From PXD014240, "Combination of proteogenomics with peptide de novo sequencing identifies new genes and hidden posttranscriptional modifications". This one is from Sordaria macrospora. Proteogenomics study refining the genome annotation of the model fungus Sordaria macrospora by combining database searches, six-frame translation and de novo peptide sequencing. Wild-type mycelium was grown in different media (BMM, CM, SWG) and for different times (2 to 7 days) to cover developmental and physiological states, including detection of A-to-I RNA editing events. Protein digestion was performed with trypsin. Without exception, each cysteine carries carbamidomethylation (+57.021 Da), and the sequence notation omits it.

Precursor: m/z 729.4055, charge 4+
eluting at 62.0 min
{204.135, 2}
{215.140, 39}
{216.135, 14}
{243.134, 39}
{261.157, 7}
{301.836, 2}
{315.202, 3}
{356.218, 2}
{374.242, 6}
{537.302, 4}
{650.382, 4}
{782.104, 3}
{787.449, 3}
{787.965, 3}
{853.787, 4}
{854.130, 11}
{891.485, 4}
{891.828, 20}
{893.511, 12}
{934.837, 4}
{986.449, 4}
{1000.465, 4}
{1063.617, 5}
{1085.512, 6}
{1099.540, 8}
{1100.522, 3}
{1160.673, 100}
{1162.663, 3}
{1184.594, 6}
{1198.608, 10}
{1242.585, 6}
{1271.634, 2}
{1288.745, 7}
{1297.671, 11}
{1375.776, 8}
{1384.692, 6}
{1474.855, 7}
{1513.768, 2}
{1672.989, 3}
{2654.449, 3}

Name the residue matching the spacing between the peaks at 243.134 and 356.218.
The two peaks differ by 113.084; this matches leucine or isoleucine (L/I), residue mass 113.084.

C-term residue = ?
Lysine, symbol K.

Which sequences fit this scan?
* LELSEEQREGAVVVSKPGIGSVLYLGGK: confident, 99%

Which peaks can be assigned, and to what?
y2 at 204.135 | y3 at 261.157 | y4 at 374.242 | y5 at 537.302 | y6 at 650.382 | y9 at 893.511 | y11 at 1063.617 | y12 at 1160.673 | y13 at 1288.745 | y14 at 1375.776 | y15 at 1474.855 | y17 at 1672.989 | y25^3 at 853.787 | y26^3 at 891.485 | b2 at 243.134 | b3 at 356.218 | b11 at 1242.585 | b25 at 2654.449 | a2 at 215.140 | int(SK) at 216.135 | int(VSK) at 315.202

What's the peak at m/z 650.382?
For m/z 650.382, the assignment is y6: the last 6 residues (LYLGGK), charge 1+.

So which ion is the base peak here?
The peak at m/z 1160.673 belongs to y12, i.e. the last 12 residues (PGIGSVLYLGGK), charge 1+.

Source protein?
Galactokinase (SMACR_03772, A0A8S8ZGU7), residues 500 to 527.